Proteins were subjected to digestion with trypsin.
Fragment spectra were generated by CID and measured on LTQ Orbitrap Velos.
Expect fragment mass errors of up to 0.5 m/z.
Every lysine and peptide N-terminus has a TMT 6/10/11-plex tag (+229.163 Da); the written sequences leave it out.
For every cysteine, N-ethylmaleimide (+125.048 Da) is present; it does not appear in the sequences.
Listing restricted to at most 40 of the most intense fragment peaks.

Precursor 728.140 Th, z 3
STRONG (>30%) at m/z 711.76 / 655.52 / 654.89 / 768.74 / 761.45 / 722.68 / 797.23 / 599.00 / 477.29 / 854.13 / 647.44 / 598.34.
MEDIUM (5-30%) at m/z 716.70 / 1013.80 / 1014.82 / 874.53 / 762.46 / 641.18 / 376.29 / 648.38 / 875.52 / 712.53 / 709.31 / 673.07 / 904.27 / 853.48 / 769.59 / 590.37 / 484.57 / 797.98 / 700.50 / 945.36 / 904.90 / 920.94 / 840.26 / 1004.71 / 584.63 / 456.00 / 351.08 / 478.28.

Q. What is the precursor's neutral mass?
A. That works out to 2181.398 Da: (m/z − 1.00728) × 3.

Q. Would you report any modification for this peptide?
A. No, there is none to report.

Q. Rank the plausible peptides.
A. IKPLGPMLLNGLTK
Reliability: 0.99
Alternatives: none in contention

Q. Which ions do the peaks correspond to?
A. 711.76 -> b9++, 654.89 -> b8++, 768.74 -> b10++, 761.45 -> y5+, 797.23 -> b11++, 477.29 -> y2+, 647.44 -> y4+, 598.34 -> b7++, 874.53 -> y6+, 762.46 -> y5+ iso1, 376.29 -> y1+, 648.38 -> y4+ iso1, 875.52 -> y6+ iso1, 904.27 -> b13++, 853.48 -> b12++, 590.37 -> y3+, 484.57 -> b5++, 700.50 -> b2+, 920.94 -> y13++, 456.00 -> b4++, 478.28 -> y2+ iso1

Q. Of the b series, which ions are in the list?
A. b2, b4, b5, b7, b8, b9, b10, b11, b12 and b13.